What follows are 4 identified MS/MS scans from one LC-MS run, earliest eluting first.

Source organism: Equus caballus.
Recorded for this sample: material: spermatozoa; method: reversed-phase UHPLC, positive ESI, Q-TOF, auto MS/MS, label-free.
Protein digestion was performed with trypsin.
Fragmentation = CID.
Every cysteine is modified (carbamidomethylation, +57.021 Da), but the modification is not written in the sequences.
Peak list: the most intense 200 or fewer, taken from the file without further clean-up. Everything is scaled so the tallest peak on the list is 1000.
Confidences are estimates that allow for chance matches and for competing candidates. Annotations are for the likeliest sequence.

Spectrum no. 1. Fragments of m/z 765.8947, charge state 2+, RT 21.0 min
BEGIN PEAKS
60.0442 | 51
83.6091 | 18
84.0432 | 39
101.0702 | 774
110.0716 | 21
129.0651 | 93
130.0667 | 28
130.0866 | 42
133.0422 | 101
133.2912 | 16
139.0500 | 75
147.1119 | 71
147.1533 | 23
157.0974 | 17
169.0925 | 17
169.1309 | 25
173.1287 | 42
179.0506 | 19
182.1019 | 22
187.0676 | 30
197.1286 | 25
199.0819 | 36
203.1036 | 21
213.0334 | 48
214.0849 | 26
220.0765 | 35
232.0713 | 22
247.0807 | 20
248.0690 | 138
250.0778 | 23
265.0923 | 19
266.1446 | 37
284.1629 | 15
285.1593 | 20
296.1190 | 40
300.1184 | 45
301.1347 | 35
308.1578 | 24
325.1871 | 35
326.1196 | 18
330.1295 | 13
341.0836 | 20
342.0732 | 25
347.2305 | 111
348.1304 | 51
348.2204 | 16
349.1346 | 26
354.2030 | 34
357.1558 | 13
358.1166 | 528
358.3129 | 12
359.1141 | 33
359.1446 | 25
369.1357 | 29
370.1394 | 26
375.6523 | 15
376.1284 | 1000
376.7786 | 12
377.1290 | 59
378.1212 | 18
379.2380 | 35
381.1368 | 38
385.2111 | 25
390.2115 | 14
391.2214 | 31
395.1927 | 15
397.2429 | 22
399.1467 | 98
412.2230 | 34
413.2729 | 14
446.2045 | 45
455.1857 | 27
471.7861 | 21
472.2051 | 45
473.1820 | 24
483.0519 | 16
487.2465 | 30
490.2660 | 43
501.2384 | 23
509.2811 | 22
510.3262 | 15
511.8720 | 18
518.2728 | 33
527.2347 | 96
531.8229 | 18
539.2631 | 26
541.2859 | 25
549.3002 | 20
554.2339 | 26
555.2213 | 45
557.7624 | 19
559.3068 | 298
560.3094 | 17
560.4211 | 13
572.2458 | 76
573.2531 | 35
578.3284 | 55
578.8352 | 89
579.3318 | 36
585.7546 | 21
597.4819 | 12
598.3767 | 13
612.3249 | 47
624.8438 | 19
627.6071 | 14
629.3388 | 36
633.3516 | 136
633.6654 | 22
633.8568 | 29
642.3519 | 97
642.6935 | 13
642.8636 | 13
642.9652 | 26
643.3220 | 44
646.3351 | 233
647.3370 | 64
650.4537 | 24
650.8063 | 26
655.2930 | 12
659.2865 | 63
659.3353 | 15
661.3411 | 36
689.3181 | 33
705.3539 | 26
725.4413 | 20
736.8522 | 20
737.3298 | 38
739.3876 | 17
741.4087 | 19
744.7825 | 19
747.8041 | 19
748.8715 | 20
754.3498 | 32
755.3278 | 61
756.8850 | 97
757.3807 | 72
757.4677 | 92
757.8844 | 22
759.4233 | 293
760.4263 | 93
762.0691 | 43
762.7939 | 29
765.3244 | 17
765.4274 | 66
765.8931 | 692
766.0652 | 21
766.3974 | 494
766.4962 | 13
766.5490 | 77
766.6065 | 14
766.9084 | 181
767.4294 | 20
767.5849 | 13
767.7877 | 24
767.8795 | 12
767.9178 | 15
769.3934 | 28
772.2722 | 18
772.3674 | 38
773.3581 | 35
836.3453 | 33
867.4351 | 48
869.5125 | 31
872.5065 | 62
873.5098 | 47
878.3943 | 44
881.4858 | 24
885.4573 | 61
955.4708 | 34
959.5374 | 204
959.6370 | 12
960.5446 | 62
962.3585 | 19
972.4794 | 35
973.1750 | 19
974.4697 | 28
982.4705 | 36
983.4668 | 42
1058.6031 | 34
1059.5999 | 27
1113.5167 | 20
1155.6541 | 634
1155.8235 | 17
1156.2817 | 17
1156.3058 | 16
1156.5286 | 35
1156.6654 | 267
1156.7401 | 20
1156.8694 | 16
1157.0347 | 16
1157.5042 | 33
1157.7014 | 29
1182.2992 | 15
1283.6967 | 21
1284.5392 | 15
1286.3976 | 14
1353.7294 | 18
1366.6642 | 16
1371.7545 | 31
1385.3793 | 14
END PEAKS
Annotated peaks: 60.0442 -> S immonium; 84.0432 -> Q-NH3 immonium; 101.0702 -> Q immonium; 130.0866 -> y1-NH3; 133.0422 -> a1; 147.1119 -> y1; 197.1286 -> internal PV; 220.0765 -> a2; 248.0690 -> b2; 300.1184 -> internal SPD; 325.1871 -> internal QPV; 347.2305 -> y3; 348.1304 -> a3; 349.1346 -> a3 isotope; 358.1166 -> b3-H2O; 376.1284 -> b3; 377.1290 -> b3 isotope; 397.2429 -> internal PVSI; 413.2729 -> internal VSIL; 473.1820 -> b4; 510.3262 -> internal PVSIL; 541.2859 -> y5-H2O; 554.2339 -> b5-H2O; 555.2213 -> b5-NH3; 559.3068 -> y5; 560.3094 -> y5 isotope; 572.2458 -> b5; 573.2531 -> b5 isotope; 578.3284 -> y11^2+; 633.3516 -> y12-H2O^2+; 633.8568 -> y12-H2O^2+ isotope; 642.3519 -> y12^2+; 646.3351 -> y6; 647.3370 -> y6 isotope; 659.2865 -> b6; 741.4087 -> y7-H2O; 754.3498 -> b7-H2O; 755.3278 -> b7-NH3; 756.8850 -> parent-H2O^2+; 757.3807 -> parent-H2O^2+ isotope; 757.8844 -> parent-H2O^2+ 2nd isotope; 759.4233 -> y7; 760.4263 -> y7 isotope; 765.8931 -> parent^2+; 766.3974 -> parent^2+ isotope; 772.3674 -> b7; 867.4351 -> b8-H2O; 872.5065 -> y8; 873.5098 -> y8 isotope; 885.4573 -> b8; 955.4708 -> b9-NH3; 959.5374 -> y9; 960.5446 -> y9 isotope; 972.4794 -> b9; 1058.6031 -> y10; 1059.5999 -> y10 isotope; 1155.6541 -> y11; 1283.6967 -> y12; 1353.7294 -> y13-NH3; 1366.6642 -> b13-H2O
Proposed sequence: CSQPVSILSPDSLK
Confidence in the match: almost certain
Molecular formula: C65H111N17O23S
Cleavages seen: 10 of 13
Residues whose order the peaks leave open: C1-S2, P10-D11, S12-L13

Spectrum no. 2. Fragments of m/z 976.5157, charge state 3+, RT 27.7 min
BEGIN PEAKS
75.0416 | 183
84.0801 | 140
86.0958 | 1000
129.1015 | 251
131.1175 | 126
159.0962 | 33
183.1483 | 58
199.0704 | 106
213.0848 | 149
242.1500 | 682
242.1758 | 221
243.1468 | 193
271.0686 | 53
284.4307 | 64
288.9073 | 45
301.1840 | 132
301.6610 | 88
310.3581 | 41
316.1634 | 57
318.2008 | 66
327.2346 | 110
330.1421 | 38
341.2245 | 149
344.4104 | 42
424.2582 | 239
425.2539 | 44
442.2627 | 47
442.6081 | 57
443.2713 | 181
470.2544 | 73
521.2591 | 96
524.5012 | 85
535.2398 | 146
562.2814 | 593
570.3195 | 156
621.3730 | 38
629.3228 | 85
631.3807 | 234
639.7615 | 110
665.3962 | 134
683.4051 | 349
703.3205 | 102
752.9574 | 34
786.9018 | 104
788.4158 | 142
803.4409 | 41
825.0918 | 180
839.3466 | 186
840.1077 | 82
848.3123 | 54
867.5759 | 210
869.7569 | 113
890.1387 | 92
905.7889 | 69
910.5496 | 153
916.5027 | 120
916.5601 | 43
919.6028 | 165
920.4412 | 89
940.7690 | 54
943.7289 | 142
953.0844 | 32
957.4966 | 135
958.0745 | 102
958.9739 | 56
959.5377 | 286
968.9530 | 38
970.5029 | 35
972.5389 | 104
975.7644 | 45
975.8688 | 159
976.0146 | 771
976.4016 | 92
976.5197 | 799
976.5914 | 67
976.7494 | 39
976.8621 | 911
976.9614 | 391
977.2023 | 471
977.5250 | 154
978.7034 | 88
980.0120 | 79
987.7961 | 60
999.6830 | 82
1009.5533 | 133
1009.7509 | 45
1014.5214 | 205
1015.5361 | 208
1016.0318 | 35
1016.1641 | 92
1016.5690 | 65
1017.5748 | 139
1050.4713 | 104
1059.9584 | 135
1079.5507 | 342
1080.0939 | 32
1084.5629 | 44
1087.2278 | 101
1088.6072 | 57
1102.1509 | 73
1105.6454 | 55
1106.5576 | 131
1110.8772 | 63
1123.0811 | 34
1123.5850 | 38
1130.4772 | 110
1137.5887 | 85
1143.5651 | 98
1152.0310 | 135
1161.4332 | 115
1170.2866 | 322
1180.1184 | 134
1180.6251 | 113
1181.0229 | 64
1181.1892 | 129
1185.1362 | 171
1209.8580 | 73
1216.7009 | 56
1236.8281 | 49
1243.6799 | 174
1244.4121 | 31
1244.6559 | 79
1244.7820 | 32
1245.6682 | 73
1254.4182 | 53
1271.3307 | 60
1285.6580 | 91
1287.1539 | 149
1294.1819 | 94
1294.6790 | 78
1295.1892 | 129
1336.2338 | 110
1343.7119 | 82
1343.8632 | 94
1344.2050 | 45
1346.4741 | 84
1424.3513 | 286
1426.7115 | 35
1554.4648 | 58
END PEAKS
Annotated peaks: 84.0801 -> K-NH3 immonium; 86.0958 -> L/I immonium; 129.1015 -> y1-H2O; 242.1500 -> b2; 341.2245 -> b3; 424.2582 -> b4-H2O; 442.2627 -> b4; 570.3195 -> b5; 665.3962 -> b6-H2O; 683.4051 -> b6; 788.4158 -> y7-H2O; 970.5029 -> parent-H2O^3+; 976.5197 -> parent^3+; 976.8621 -> parent^3+ isotope; 977.2023 -> parent^3+ 2nd isotope; 980.0120 -> y18^2+; 1015.5361 -> y19^2+; 1016.0318 -> y19^2+ isotope; 1016.5690 -> y9; 1079.5507 -> y20^2+; 1123.0811 -> y21^2+; 1123.5850 -> y21^2+ isotope; 1243.6799 -> y23^2+; 1285.6580 -> y24-NH3^2+; 1294.1819 -> y24^2+; 1294.6790 -> y24^2+ isotope; 1295.1892 -> y24^2+ 2nd isotope; 1343.7119 -> y25^2+; 1344.2050 -> y25^2+ isotope
Proposed sequence: LQVTQLSQAELDDLASKAPLLTYGQPK
Confidence in the match: highly likely
Molecular formula: C130H215N33O43
Cleavages seen: 9 of 26
Residues whose order the peaks leave open: L1-Q2, E10-A18, P19-K27

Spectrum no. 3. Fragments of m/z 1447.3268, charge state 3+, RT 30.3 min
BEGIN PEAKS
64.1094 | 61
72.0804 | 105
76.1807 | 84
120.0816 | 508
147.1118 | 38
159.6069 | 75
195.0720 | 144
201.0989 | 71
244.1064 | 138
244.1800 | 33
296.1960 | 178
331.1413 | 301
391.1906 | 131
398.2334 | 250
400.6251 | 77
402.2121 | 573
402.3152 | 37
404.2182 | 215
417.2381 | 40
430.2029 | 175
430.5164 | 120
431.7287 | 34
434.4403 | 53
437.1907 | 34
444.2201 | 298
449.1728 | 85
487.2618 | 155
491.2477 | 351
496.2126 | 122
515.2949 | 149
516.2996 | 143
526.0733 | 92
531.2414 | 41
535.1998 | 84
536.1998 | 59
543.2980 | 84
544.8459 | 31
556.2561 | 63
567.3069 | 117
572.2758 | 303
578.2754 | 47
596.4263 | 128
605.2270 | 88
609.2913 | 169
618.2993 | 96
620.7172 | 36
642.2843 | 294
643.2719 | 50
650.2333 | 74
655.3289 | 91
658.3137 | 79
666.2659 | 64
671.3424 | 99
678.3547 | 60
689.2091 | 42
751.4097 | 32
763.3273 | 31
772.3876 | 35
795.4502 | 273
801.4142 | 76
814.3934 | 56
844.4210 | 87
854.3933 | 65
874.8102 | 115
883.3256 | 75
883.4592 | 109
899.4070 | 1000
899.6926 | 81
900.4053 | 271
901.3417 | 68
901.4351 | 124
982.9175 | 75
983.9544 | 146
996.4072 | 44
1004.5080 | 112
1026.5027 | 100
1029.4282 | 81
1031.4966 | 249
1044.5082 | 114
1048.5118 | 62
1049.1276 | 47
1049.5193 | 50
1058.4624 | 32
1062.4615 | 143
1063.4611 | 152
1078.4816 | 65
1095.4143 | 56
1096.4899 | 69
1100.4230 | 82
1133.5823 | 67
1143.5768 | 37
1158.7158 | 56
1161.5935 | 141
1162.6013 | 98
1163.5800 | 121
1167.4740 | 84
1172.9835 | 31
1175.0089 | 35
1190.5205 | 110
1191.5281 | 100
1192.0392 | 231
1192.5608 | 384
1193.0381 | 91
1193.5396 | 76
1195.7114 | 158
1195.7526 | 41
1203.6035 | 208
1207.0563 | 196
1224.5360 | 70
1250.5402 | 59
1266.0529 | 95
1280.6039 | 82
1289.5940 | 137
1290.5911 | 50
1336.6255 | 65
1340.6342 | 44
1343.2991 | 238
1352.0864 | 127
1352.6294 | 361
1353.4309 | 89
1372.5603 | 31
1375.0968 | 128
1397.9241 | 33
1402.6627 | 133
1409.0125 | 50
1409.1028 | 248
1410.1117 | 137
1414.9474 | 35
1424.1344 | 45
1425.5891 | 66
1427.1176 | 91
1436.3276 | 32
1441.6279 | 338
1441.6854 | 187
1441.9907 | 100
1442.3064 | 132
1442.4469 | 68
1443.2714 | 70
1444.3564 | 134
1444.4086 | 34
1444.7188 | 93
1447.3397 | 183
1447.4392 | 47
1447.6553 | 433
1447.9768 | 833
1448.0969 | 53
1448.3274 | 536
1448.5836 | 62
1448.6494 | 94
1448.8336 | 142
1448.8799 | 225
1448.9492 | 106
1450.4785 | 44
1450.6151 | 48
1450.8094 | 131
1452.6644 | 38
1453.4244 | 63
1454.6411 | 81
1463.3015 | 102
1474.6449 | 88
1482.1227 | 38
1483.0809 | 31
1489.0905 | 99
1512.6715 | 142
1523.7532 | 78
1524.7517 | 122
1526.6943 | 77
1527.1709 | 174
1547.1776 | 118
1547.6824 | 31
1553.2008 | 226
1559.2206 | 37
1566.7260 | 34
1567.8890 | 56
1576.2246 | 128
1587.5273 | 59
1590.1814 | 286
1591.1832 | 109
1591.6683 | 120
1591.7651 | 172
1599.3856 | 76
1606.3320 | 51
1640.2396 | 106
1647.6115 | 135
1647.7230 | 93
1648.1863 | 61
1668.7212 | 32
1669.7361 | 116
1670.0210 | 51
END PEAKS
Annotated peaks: 72.0804 -> V immonium; 120.0816 -> F immonium; 147.1118 -> y1; 402.2121 -> a4; 430.2029 -> b4; 444.2201 -> internal SGWL; 491.2477 -> internal TEFL; 515.2949 -> a5; 543.2980 -> b5; 671.3424 -> b6; 772.3876 -> b7; 899.4070 -> y7; 900.4053 -> y7 isotope; 901.4351 -> b8; 1031.4966 -> b9-NH3; 1048.5118 -> b9; 1049.5193 -> b9 isotope; 1062.4615 -> y8; 1063.4611 -> y8 isotope; 1143.5768 -> b10-H2O; 1161.5935 -> b10; 1162.6013 -> b10 isotope; 1190.5205 -> y9; 1191.5281 -> y9 isotope; 1192.0392 -> y19^2+; 1289.5940 -> y10; 1290.5911 -> y10 isotope; 1336.6255 -> b23^2+; 1409.1028 -> y23^2+; 1441.6279 -> parent-NH3^3+; 1452.6644 -> y11; 1523.7532 -> b13; 1524.7517 -> b13 isotope; 1566.7260 -> b27-H2O^2+; 1590.1814 -> y26^2+; 1668.7212 -> y13
Proposed sequence: VSGWLQTEFLSFQDGDFPTKICDTDYVQYPNYCAFK
Confidence in the match: highly likely
Molecular formula: C199H279N45O61S2
Cleavages seen: 16 of 35
Residues whose order the peaks leave open: V1-W4, S11-Q13, D14-F17, P18-D23, T24-D25, P30-F35

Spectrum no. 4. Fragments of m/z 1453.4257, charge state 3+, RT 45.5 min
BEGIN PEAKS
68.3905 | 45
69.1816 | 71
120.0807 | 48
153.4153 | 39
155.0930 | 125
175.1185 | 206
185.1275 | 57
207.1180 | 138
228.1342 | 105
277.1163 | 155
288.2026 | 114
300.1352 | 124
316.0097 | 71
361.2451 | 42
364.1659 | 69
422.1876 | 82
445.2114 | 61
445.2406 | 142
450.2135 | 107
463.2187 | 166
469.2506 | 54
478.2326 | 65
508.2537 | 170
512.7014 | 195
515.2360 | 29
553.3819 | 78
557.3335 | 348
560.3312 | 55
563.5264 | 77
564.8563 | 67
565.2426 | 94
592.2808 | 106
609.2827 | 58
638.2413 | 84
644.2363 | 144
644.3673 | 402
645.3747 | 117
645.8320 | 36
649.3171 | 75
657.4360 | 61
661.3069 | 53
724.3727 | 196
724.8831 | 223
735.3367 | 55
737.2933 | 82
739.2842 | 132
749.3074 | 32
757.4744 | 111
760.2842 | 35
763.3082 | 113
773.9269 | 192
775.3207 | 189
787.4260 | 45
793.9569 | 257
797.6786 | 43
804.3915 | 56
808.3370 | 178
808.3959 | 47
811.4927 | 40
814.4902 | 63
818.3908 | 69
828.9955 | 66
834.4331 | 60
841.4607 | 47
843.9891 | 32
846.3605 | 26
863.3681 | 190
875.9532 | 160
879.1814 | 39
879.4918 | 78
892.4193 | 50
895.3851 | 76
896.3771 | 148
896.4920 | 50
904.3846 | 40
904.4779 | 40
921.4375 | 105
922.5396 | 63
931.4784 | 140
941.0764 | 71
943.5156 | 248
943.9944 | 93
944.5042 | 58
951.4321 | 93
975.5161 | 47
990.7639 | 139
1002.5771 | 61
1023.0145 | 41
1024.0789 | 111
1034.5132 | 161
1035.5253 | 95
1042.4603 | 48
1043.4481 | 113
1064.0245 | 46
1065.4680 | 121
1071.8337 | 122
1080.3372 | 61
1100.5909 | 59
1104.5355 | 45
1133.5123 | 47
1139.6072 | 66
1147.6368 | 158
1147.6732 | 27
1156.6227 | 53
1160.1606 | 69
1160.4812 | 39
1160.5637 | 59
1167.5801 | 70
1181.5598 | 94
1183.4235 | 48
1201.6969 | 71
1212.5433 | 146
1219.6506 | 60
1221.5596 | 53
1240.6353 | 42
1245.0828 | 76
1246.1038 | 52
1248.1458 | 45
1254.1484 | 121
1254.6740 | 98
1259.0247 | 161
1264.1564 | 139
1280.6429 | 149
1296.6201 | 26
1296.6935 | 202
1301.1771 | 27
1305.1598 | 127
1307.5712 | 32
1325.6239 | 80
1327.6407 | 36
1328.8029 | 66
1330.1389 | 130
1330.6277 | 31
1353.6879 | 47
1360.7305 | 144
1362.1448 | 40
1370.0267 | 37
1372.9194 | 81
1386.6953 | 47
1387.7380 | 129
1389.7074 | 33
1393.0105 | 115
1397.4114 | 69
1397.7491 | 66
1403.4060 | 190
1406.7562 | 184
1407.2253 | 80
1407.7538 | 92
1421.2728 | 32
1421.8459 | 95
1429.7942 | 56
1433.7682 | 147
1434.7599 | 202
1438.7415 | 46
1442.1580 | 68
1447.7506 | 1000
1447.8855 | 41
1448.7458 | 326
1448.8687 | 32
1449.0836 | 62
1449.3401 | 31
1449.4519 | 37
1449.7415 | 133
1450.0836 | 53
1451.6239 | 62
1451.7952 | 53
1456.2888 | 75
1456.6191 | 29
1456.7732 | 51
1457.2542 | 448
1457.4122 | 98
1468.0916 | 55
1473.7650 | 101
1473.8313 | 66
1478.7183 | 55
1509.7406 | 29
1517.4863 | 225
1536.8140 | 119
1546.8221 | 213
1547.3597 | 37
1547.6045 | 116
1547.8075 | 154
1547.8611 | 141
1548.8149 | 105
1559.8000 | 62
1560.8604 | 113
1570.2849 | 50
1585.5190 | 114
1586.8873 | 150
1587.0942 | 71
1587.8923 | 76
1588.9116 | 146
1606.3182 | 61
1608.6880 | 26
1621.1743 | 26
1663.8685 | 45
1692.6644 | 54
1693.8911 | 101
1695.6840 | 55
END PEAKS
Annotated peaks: 120.0807 -> F immonium; 175.1185 -> y1; 185.1275 -> b2; 288.2026 -> y2; 463.2187 -> internal YIGE; 557.3335 -> y5; 644.3673 -> y6; 645.3747 -> y6 isotope; 724.3727 -> y13^2+; 773.9269 -> y14^2+; 793.9569 -> b14^2+; 808.3370 -> b7; 875.9532 -> y16^2+; 921.4375 -> b8; 943.5156 -> y9; 1034.5132 -> b9; 1035.5253 -> b9 isotope; 1219.6506 -> y11; 1245.0828 -> y22^2+; 1254.1484 -> b22^2+; 1330.1389 -> y24^2+; 1360.7305 -> b12; 1386.6953 -> y25^2+; 1406.7562 -> b25^2+; 1447.7506 -> y13; 1448.7458 -> y13 isotope; 1456.2888 -> b26^2+; 1473.8313 -> b13; 1546.8221 -> y14; 1570.2849 -> b28^2+; 1586.8873 -> b14; 1587.8923 -> b14 isotope; 1606.3182 -> y29^2+; 1693.8911 -> y15
Proposed sequence: LAESFEMLILGRLIIGLFCGLCTGFVPMYIGEISPTALR
Confidence in the match: highly likely
Molecular formula: C200H321N47O53S4
Cleavages seen: 21 of 38
Residues whose order the peaks leave open: L1-A2, E3-M7, G11-R12, G16-L17, F18-C22, P27-M28, Y29-I30, G31-I33, P35-A37